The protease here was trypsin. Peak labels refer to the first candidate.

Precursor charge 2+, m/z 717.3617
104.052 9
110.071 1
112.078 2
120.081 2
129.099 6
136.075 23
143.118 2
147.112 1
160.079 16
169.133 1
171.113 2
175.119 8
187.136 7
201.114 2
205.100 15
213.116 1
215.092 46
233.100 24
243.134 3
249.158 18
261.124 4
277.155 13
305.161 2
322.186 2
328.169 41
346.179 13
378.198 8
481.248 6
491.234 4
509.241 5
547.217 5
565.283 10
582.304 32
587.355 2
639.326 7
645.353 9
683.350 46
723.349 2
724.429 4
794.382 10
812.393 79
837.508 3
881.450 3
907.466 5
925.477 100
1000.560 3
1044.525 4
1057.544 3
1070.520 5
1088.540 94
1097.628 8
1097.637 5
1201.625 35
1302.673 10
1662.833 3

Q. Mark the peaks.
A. y(7) (925.477), y(8) (1088.540), y(6) (812.393), y(5) (683.350), b(3)-H2O (328.169), y(9) (1201.625), y(4) (582.304), imm. Y (136.075), LY-CO internal (249.158), a(2) (205.100), b(3) (346.179), LY internal (277.155), y(4)-NH3 (565.283), y(10) (1302.673), y(6)-H2O (794.382), imm. M (104.052), y(1) (175.119), a(4) (481.248), y(7)-H2O (907.466), b(4) (509.241), PY internal (261.124), b(4)-H2O (491.234), LE internal (243.134), imm. F (120.081), y(2)-NH3 (305.161), y(2) (322.186)

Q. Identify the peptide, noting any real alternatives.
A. MTLYLETPYFR [0.99]